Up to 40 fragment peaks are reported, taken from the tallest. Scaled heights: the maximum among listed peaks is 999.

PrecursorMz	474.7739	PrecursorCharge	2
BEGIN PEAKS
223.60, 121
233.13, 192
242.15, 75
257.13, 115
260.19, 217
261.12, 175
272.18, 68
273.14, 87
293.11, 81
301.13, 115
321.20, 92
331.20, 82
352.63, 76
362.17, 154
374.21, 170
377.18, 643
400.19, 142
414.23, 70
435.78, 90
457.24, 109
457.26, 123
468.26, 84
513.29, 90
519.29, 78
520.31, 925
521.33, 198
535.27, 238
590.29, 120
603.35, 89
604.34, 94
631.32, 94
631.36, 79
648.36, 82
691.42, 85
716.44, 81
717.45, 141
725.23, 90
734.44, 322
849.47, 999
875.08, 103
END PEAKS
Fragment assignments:
y2	260.19
y4	520.31
y6	734.44
y7	849.47
y5-H2O	603.35
y5-NH3	604.34
y6-H2O	716.44
TPY internal	362.17
PYL internal	374.21
Top hit: VDLTPYLK
Probability correct: 98%
Chemical formula: C45H73N9O13
Calculated mass: 947.5328 Da
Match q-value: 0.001
Observed mass: 947.533 Da

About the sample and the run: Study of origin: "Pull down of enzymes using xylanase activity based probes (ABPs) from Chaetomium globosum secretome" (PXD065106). The sample analysed here came from Chaetomium globosum. Sample details: material: secretome; medium: Mandels medium with 10 g/L arabinoxylan; extract: streptavidin bead pull-down, tryptic digest. Enzyme used for proteolysis: trypsin. Measured on timsTOF HT.